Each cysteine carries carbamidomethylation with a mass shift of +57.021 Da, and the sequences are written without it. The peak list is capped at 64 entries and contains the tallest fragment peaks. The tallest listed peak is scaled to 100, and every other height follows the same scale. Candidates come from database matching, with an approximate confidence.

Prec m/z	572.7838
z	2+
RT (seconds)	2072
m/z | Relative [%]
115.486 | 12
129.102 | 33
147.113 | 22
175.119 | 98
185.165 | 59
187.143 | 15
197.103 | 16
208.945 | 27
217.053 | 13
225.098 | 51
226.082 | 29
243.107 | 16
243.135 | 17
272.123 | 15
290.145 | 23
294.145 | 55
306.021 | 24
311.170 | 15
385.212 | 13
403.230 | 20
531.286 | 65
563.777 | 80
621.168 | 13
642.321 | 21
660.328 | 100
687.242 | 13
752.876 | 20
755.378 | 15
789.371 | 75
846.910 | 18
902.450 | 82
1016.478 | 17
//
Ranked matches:
1. QNLEEQLDR | 99%
Elemental formula: C46H77N15O19; Explained intensity: 62%; Bonds covered: 7 of 8; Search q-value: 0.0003; Protein match: Protein LZIC (LZIC, Q8WZA0); Protein positions: 14-22; Species: Homo sapiens; Precursor neutral mass: 1143.553 Da
Annotation: y(1) = 175.119, y(2) = 290.145, y(3) = 403.230, y(4) = 531.286, y(5) = 660.328, y(6) = 789.371, y(7) = 902.450, b(2) = 243.107, y(5)-H2O = 642.321, b(2)-H2O = 225.098, b(2)-NH3 = 226.082, precursor-H2O²⁺ = 563.777, internal-LE = 243.135

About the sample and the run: Sampled organism(s): Homo sapiens. Proteins were subjected to digestion with trypsin. Measured on Q Exactive HF.